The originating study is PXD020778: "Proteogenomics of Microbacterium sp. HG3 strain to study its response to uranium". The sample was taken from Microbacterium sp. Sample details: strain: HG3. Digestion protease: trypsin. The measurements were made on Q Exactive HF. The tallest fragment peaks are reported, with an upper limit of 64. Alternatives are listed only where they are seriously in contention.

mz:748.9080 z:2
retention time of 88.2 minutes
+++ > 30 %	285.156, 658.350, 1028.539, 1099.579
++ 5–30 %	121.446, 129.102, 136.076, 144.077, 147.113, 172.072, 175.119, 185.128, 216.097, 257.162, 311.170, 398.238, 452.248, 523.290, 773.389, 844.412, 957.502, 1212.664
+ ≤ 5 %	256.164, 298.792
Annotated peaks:
y(1): 175.119
y(6): 658.350
y(7): 773.389
y(8): 844.412
y(9): 957.502
y(10): 1028.539
y(11): 1099.579
y(12): 1212.664
b(2): 172.072
b(3): 285.156
b(4): 398.238
b(5)-17: 452.248
b(6)-17: 523.290
a(2): 144.077
a(3): 257.162
int. LA: 185.128
int. LAA: 256.164
Candidate: NGLLAALADPESGLR
Confidence: confident
Next best: none
Formula: C64H109N19O22 | Mass error: +1.3 ppm | Observed mass: 1495.801 Da